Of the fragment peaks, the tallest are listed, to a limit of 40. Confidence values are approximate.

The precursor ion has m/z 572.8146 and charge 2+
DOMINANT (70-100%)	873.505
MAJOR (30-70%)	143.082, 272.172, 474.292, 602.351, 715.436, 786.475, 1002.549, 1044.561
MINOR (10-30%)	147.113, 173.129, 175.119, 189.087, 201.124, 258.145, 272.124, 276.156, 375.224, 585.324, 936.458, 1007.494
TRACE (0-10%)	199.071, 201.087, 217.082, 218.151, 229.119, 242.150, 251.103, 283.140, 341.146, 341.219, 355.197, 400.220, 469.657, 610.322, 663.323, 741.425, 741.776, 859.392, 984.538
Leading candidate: AAESALQVVEK
Posterior probability: 99%
Lower-ranked matches: none
Molecular formula: C49H85N13O18
Calculated mass: 1143.6136 Da
Precursor mass error: +1.0 ppm
Backbone bonds with an ion: 9 of 10
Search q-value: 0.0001
Taxon: Mus musculus
Measured neutral mass: 1143.615 Da
Matched peaks:
873.505 → y(8)
715.436 → y(6)
1002.549 → y(9)
143.082 → b(2)
786.475 → y(7)
602.351 → y(5)
474.292 → y(4)
375.224 → y(3)
201.124 → VE-CO internal
147.113 → y(1)
276.156 → y(2)
258.145 → y(2)-H2O
272.124 → b(3)
585.324 → y(5)-NH3
189.087 → ES-CO internal
984.538 → y(9)-H2O
341.146 → b(4)-H2O
242.150 → LQ internal
217.082 → ES internal
201.087 → AE internal
229.119 → VE internal
199.071 → ES-H2O internal
400.220 → SALQ internal
341.219 → LQV internal

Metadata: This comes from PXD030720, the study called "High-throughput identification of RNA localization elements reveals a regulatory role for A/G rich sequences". The analysed material came from Mus musculus. The sample: material: RNA pull-down eluate from differentiated neuronal cell lysate; extract: desthiobiotinylated RNA affinity purification. For digestion, trypsin was used. The instrument in this experiment was Q Exactive HF. The software merged each recognised isotope cluster into one peak at charge 1.